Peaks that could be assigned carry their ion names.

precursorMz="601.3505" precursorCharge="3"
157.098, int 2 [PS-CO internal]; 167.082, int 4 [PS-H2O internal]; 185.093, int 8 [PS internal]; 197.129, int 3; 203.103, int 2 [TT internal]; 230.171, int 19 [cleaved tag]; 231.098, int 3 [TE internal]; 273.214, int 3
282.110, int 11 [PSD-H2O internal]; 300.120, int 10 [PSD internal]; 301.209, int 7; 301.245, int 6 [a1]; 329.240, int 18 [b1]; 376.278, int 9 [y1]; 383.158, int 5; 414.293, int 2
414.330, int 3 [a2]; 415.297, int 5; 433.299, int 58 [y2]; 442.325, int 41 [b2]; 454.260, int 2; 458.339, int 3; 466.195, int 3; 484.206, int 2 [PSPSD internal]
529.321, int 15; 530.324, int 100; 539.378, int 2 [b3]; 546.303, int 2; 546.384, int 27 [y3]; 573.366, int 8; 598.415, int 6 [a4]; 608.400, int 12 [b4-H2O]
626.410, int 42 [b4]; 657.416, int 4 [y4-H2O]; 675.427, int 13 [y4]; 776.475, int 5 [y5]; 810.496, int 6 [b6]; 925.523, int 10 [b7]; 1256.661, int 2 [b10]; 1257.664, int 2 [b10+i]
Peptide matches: {"(tmt)-VIPSPSDTTEIGK(tmt)": "99%"}
Formula: C74[13C]8H138N16[15N]2O26 | Precursor mass error: +3.2 ppm | Share of listed intensity explained: 67% | Bond coverage: 11 of 12 | Protein match: tryptophan synthase (Dhaf_0861, B8FX38)

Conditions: The sample analysed here came from Desulfitobacterium hafniense DCB-2. The digesting enzyme was trypsin. Spectra were acquired by HCD fragmentation; the instrument was Orbitrap Fusion Lumos.